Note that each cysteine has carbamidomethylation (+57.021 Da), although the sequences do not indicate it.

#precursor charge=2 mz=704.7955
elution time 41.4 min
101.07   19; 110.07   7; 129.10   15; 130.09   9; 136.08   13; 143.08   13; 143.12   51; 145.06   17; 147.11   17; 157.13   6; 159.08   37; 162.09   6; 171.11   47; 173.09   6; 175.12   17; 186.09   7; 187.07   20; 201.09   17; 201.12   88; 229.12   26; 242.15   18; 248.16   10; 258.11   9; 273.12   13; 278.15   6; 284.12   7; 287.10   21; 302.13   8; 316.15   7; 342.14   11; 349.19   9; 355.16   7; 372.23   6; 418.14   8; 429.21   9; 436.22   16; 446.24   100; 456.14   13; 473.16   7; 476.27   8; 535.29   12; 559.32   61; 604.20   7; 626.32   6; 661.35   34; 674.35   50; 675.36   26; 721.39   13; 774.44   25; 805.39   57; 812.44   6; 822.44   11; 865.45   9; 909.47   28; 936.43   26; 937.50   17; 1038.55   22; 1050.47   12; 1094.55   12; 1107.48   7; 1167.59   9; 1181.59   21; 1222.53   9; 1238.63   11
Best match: DAN[+0.9840]GNMMDLPSSR
Confidence: 99%
Modified residues: deamidation on N3
Molecular formula: C54H89N17O23S2
Mass error: +0.4 ppm
Backbone bonds with an ion: 10 of 12
From protein: DNA-directed RNA polymerase subunit beta' (rpoC, Q1D7U2)
Species: Myxococcus xanthus
Precursor neutral mass: 1407.576 Da
Residues the ladder does not order: D1-A2
Peak annotations: 446.24 is y4, 559.32 is y5, 805.39 is y7, 674.35 is y6, 159.08 is a2, 936.43 is y8, 287.10 is int N[+0.9840]GN, 187.07 is b2, 175.12 is y1, 456.14 is b5-NH3, 1050.47 is y9, 1222.53 is y11, 349.19 is y3, 429.21 is y4-NH3, 418.14 is int N[+0.9840]GNM, 473.16 is b5, 604.20 is b6, 1107.48 is y10

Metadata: The sample was sourced from Myxococcus xanthus DK 1622. Sample details: strain: DK1622 derivative. Proteolysis was carried out with trypsin. MS instrument: Q Exactive.